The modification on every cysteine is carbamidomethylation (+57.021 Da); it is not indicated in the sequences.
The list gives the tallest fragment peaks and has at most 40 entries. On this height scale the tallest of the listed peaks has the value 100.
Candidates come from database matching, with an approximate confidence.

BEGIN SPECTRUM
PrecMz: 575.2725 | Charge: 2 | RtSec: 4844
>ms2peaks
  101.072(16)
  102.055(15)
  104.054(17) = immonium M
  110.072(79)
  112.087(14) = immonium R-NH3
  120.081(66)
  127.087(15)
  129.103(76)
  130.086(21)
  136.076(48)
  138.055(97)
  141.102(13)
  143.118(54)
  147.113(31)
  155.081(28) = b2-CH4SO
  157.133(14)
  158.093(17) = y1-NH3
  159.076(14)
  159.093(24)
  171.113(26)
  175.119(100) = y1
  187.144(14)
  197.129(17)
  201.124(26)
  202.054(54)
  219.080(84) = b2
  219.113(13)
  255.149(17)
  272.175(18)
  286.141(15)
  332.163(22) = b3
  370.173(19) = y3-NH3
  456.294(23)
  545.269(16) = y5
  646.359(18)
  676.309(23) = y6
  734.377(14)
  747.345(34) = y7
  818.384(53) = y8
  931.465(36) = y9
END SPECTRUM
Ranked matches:
1. AM(ox)IAAMSAPDR: 99%
Mass error: -1.2 ppm | Matched intensity: 35% | Cleavages seen: 6 of 10 | Source protein: 23S rRNA (uracil(1939)-C(5))-methyltransferase RlmD (rlmD, Q7WI42) | Measured neutral mass: 1148.530 Da

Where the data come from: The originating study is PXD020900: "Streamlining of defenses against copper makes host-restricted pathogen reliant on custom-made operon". Species: Bordetella bronchiseptica. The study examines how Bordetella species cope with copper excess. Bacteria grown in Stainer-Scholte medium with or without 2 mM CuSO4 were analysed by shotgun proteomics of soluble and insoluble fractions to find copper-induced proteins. Experimental condition: material: cells; medium: Stainer-Scholte medium. The digest was prepared with trypsin. The data come from Q Exactive.